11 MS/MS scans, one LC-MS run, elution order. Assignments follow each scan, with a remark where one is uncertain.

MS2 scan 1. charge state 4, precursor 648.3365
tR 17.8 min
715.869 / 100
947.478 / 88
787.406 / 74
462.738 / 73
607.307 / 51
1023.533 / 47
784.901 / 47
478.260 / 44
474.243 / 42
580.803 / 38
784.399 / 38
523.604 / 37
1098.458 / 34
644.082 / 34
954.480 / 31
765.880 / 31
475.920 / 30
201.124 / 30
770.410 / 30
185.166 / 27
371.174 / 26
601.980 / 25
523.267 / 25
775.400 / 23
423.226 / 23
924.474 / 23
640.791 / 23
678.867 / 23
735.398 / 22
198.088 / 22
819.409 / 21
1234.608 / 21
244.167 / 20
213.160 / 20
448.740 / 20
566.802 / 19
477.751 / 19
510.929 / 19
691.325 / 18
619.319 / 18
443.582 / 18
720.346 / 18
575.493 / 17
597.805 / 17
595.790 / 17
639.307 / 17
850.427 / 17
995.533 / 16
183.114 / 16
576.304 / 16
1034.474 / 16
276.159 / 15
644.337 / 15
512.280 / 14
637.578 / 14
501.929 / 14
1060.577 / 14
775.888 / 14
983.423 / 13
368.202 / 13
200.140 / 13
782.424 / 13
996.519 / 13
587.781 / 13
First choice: RPIAFSDHVHPVC[+71.0371]LPDKETTTR
Certainty: confident
Modified residues: propionamide on C13; Molecular formula: C113H180N34O34S; Share of listed intensity explained: 61%; Observed mass: 2589.317 Da
Peaks accounted for: 368.20 -> y6^2; 371.17 -> internal-PVC[+71.0371]; 462.74 -> b8^2; 474.24 -> y8^2; 478.26 -> y4; 510.93 -> b13^3; 512.28 -> b9^2; 523.27 -> y13^3; 523.60 -> y13^3 iso1; 580.80 -> b10^2; 601.98 -> y15^3; 607.31 -> y5; 619.32 -> b16^3; 644.08 -> prec-NH3^4; 644.34 -> prec-NH3^4 iso1; 678.87 -> b12^2; 715.87 -> y12^2; 735.40 -> y6; 765.88 -> b13^2; 775.40 -> y13-H2O^2; 775.89 -> y13-NH3^2; 784.40 -> y13^2; 784.90 -> y13^2 iso1; 787.41 -> b7; 850.43 -> y7; 924.47 -> b8; 947.48 -> y8; 1023.53 -> b9; 1060.58 -> y9; 1234.61 -> y10

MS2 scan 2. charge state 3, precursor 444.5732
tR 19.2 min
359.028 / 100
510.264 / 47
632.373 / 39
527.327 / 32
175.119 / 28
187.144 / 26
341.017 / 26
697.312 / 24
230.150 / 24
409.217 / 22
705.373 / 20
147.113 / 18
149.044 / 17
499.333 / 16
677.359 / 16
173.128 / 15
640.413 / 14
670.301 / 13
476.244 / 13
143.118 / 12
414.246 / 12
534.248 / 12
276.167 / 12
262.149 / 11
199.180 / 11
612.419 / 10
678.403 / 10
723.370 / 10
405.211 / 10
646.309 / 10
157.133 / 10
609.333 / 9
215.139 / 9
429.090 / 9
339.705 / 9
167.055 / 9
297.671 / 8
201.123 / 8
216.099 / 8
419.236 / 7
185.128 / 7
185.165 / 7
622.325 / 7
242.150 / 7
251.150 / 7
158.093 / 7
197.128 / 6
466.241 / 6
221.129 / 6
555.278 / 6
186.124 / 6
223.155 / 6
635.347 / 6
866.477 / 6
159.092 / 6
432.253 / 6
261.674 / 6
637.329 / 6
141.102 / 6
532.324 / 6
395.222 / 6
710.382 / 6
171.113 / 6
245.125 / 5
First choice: VAGGLGPGGSLGSFR
Certainty: probable
Modified residues: none; Molecular formula: C58H94N18O18; Share of listed intensity explained: 15%; Observed mass: 1330.698 Da
Peaks accounted for: 143.12 -> a2; 158.09 -> y1-NH3; 171.11 -> b2; 175.12 -> y1; 409.22 -> y3; 466.24 -> y4; 609.33 -> b8; 705.37 -> y7-H2O; 723.37 -> y7; 866.48 -> b11

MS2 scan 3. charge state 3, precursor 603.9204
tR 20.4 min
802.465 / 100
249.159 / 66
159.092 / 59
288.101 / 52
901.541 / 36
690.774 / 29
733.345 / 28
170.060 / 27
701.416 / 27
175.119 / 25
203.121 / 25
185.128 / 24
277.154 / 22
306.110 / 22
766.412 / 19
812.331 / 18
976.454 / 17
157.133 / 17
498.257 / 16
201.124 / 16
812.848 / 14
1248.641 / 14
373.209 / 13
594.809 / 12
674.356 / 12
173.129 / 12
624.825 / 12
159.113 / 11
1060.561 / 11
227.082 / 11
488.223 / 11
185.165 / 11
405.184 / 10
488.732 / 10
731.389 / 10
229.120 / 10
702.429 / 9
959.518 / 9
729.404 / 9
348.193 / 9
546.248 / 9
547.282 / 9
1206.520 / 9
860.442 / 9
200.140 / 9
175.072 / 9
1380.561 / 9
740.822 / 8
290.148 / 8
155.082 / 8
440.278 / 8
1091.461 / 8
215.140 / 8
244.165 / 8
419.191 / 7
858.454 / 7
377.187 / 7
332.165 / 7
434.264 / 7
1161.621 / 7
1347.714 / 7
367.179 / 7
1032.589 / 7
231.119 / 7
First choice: WGSVC[+71.0371]DDGWGEKEDR
Certainty: confident
Modified residues: propionamide on C5; Molecular formula: C76H108N22O28S; Share of listed intensity explained: 24%; Observed mass: 1808.739 Da
Peaks accounted for: 159.09 -> imm(W); 175.12 -> y1; 290.15 -> y2; 367.18 -> y6^2; 419.19 -> y3; 488.73 -> y8^2; 546.25 -> y9^2; 547.28 -> y4; 690.77 -> y11^2; 733.35 -> y6; 812.33 -> y14^2; 976.45 -> y8; 1091.46 -> y9; 1206.52 -> y10; 1380.56 -> y11

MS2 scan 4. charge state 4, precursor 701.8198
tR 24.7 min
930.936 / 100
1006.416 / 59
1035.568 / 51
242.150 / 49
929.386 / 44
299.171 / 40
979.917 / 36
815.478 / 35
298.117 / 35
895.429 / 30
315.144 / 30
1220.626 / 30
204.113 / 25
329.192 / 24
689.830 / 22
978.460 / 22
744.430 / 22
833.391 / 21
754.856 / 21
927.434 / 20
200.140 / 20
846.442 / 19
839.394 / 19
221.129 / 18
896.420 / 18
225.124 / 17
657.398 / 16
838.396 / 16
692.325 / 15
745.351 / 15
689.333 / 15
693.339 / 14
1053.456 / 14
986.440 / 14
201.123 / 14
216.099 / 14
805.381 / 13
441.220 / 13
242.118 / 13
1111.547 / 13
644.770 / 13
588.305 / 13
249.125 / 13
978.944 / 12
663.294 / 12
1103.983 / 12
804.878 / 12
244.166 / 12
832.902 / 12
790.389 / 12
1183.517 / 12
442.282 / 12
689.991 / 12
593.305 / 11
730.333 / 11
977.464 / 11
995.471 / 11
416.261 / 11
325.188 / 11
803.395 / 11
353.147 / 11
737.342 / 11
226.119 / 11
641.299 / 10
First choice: WQQGTTFTC[+71.0371]GVM[+15.9949]HEALHNHYTQK
Certainty: probable
Modified residues: propionamide on C9 and oxidation on M12; Molecular formula: C122H178N36O37S2; Share of listed intensity explained: 15%; Observed mass: 2803.250 Da
Peaks accounted for: 226.12 -> y5^3; 298.12 -> b2-NH3; 315.14 -> b2; 689.33 -> y11^2; 689.83 -> y11^2 iso1; 790.39 -> y6; 803.40 -> y13-H2O^2; 927.43 -> y7; 978.46 -> y16^2; 1111.55 -> y9

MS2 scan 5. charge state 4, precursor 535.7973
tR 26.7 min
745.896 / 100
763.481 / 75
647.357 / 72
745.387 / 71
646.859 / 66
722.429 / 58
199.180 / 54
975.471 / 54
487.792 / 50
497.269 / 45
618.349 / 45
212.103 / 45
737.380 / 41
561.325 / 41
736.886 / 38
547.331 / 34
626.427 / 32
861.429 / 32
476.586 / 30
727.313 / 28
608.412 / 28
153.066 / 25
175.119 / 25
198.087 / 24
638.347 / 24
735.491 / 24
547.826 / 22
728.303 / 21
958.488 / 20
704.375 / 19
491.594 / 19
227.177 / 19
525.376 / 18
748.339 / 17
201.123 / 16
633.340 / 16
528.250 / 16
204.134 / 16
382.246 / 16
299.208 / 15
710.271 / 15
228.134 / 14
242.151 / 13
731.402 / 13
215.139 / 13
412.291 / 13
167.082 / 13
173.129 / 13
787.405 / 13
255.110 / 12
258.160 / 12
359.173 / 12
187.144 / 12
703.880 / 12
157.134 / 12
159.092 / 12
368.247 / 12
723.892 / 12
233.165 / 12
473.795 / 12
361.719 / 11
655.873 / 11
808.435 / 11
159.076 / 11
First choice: LLQVLHADSGPC[+71.0371]LPHLLSR
Certainty: possible
Observed mass: 2139.160 Da
Peaks accounted for: 175.12 -> y1; 199.18 -> a2; 227.18 -> b2; 361.72 -> y6^2; 722.43 -> y6; 787.41 -> y14^2

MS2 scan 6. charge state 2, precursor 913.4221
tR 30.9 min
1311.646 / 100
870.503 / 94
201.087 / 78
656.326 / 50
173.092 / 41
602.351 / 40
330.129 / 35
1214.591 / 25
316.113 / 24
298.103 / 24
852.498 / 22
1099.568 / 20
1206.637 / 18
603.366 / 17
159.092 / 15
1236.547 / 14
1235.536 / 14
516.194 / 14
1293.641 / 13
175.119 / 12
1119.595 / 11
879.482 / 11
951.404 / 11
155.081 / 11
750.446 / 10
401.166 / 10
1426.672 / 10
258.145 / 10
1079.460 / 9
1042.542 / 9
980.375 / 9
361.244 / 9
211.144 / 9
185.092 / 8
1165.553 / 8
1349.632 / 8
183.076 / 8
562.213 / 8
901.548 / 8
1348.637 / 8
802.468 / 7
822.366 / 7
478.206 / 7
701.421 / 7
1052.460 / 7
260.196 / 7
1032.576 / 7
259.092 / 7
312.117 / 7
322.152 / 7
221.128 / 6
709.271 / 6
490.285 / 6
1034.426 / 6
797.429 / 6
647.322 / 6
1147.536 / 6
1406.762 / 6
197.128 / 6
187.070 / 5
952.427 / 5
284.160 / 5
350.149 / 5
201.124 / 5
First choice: WYQIGVVSWGEGC[+71.0371]DR
Certainty: probable
Modified residues: propionamide on C13; Molecular formula: C82H116N22O24S; Share of listed intensity explained: 11%; Observed mass: 1824.830 Da
Peaks accounted for: 159.09 -> imm(W); 175.12 -> y1; 322.15 -> a2; 350.15 -> b2; 478.21 -> b3; 980.38 -> y8; 1079.46 -> y9; 1235.54 -> y11; 1236.55 -> y11 iso1; 1348.64 -> y12; 1349.63 -> y12 iso1

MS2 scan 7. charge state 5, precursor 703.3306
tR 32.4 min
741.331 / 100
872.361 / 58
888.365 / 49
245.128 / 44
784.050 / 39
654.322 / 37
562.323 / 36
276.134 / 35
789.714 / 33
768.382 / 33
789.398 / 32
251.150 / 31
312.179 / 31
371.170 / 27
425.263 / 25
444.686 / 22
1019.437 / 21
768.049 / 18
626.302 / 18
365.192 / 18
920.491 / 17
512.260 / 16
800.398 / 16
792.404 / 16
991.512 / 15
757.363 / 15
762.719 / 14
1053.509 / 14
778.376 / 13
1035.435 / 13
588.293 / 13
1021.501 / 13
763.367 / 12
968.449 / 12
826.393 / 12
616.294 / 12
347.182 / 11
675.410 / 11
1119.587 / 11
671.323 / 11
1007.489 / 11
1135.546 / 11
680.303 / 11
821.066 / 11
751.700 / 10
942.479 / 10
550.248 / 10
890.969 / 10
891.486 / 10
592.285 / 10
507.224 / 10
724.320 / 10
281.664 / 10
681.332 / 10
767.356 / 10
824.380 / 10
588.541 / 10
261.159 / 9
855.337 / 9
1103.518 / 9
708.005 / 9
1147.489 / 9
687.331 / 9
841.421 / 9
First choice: HLNFNDM[+15.9949]FQPFFDM[+15.9949]IHQAQQAMNLHLHR
Certainty: confident
Modified residues: oxidation on M7 and oxidation on M14; Molecular formula: C156H226N46O42S3; Share of listed intensity explained: 51%; Observed mass: 3511.617 Da
Peaks accounted for: 245.13 -> internal-PF; 251.15 -> b2; 276.13 -> internal-FQ; 281.66 -> y4^2; 312.18 -> y2; 347.18 -> b3-H2O; 365.19 -> b3; 371.17 -> b6^2; 425.26 -> y3; 444.69 -> b7^2; 507.22 -> internal-PFFD; 512.26 -> b4; 562.32 -> y4; 626.30 -> b5; 675.41 -> y5; 741.33 -> b6; 751.70 -> y18^3; 784.05 -> y19^3; 792.40 -> y13^2; 888.37 -> b7; 920.49 -> y7; 1035.44 -> b8; 1053.51 -> y17^2; 1119.59 -> y9

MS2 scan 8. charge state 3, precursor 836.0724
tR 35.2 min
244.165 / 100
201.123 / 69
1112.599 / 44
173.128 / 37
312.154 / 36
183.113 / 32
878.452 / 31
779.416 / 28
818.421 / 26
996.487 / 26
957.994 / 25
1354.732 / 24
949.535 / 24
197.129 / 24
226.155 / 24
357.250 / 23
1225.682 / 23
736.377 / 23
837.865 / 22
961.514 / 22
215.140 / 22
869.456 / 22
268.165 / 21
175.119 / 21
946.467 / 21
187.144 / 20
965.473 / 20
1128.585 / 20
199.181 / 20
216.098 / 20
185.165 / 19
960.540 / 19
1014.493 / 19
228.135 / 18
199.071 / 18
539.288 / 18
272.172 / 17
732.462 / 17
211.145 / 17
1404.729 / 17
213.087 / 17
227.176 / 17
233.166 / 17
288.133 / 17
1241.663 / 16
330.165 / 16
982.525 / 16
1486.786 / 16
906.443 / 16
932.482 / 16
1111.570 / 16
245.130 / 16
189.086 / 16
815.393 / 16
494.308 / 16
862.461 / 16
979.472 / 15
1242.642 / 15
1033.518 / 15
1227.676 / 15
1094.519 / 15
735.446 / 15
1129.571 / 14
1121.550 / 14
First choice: LSEWTSADMMELYDVQLHLPK
Certainty: confident
Modified residues: none; Molecular formula: C112H172N26O35S2; Share of listed intensity explained: 34%; Observed mass: 2505.195 Da
Peaks accounted for: 173.13 -> a2; 183.11 -> b2-H2O; 201.12 -> b2; 226.16 -> y2-H2O; 244.17 -> y2; 312.15 -> b3-H2O; 330.17 -> b3; 357.25 -> y3; 494.31 -> y4; 735.45 -> y6; 949.54 -> y8; 1112.60 -> y9; 1225.68 -> y10; 1354.73 -> y11

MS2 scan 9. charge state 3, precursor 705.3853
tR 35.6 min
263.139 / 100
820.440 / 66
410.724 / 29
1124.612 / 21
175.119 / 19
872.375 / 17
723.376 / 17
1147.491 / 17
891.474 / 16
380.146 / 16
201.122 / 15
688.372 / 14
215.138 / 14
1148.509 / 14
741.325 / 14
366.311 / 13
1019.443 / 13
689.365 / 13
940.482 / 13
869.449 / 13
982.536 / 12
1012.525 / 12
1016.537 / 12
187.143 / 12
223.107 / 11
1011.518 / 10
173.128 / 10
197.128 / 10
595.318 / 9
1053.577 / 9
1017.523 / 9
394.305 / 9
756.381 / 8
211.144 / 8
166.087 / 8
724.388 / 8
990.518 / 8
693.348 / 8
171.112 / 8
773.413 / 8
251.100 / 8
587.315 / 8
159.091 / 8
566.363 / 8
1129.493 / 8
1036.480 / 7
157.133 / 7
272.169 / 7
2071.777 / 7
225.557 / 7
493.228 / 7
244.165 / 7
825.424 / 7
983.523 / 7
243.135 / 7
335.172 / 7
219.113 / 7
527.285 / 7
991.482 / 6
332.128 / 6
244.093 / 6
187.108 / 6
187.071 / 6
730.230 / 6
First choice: LYLDHNLIAAVAPGAFLGMK
Certainty: confident
Modified residues: none; Molecular formula: C99H156N24O25S; Share of listed intensity explained: 27%; Observed mass: 2113.134 Da
Peaks accounted for: 335.17 -> y3; 410.72 -> y8^2; 527.29 -> b9^2; 595.32 -> y5; 723.38 -> y7; 756.38 -> b6; 820.44 -> y8; 825.42 -> b16-NH3^2; 869.45 -> b7; 891.47 -> y9; 982.54 -> b8; 1053.58 -> b9; 1124.61 -> b10

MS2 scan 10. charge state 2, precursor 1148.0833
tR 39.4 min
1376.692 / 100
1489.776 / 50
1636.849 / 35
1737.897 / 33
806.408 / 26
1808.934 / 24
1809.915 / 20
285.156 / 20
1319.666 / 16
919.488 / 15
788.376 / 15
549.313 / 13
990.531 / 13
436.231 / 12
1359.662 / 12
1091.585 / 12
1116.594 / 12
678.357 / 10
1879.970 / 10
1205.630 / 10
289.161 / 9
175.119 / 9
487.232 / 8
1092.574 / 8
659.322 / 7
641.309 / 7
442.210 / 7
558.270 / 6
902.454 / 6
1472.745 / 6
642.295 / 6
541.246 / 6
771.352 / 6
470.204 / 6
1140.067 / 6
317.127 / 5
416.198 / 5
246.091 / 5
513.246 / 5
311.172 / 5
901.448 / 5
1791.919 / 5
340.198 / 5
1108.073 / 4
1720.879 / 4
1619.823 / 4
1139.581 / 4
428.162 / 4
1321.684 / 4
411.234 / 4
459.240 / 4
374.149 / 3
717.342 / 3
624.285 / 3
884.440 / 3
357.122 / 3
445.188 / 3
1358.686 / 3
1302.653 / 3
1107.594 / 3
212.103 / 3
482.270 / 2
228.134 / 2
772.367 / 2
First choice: GLNMAATFIGNNTAIQELFNR
Certainty: confident
Modified residues: none; Molecular formula: C100H159N29O31S; Share of listed intensity explained: 70%; Observed mass: 2294.152 Da
Peaks accounted for: 175.12 -> y1; 228.13 -> internal-LN; 246.09 -> internal-NM; 285.16 -> b3; 289.16 -> y2; 317.13 -> internal-NMA; 416.20 -> b4; 436.23 -> y3; 459.24 -> a5; 470.20 -> b5-NH3; 487.23 -> b5; 541.25 -> b6-NH3; 549.31 -> y4; 558.27 -> b6; 641.31 -> b7-H2O; 642.30 -> b7-NH3; 659.32 -> b7; 678.36 -> y5; 788.38 -> b8-H2O; 806.41 -> y6; 901.45 -> b9-H2O; 902.45 -> b9-NH3; 990.53 -> y8; 1091.59 -> y9; 1139.58 -> prec-NH3^2; 1205.63 -> y10; 1302.65 -> y11-NH3; 1319.67 -> y11; 1358.69 -> y12-H2O; 1376.69 -> y12; 1619.82 -> y14-NH3; 1636.85 -> y14; 1720.88 -> y15-NH3; 1737.90 -> y15; 1791.92 -> y16-NH3; 1808.93 -> y16; 1879.97 -> y17

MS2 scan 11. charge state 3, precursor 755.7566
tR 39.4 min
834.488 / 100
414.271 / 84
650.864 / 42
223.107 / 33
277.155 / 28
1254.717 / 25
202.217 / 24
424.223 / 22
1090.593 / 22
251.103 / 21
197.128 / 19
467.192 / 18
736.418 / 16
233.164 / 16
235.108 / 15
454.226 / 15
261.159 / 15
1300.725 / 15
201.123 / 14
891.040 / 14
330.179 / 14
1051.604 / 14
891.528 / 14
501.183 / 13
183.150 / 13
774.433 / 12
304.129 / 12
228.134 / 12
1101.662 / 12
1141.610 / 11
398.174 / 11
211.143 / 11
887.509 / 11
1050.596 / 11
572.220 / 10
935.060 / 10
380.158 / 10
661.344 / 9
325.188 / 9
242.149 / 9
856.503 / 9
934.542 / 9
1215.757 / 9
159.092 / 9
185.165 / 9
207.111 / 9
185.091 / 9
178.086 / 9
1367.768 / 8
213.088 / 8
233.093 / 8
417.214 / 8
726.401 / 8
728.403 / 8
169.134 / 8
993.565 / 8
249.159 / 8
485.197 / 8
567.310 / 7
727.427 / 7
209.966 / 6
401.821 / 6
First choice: YSFSIPVQELADKFIIPGLK
Certainty: probable
Modified residues: none; Molecular formula: C109H169N23O29; Share of listed intensity explained: 41%; Observed mass: 2264.248 Da
Peaks accounted for: 223.11 -> a2; 233.09 -> b2-H2O; 251.10 -> b2; 325.19 -> internal-PVQ; 380.16 -> b3-H2O; 398.17 -> b3; 414.27 -> y4; 454.23 -> internal-PVQE; 467.19 -> b4-H2O; 485.20 -> b4; 567.31 -> internal-PVQEL; 727.43 -> y13-H2O^2; 736.42 -> y13^2; 834.49 -> y15^2; 891.04 -> y16^2; 934.54 -> y17^2; 1051.60 -> y19^2; 1101.66 -> y10

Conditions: Digested with trypsin. The mass spectrometer used was Orbitrap Exploris 240, with HCD as the fragmentation method.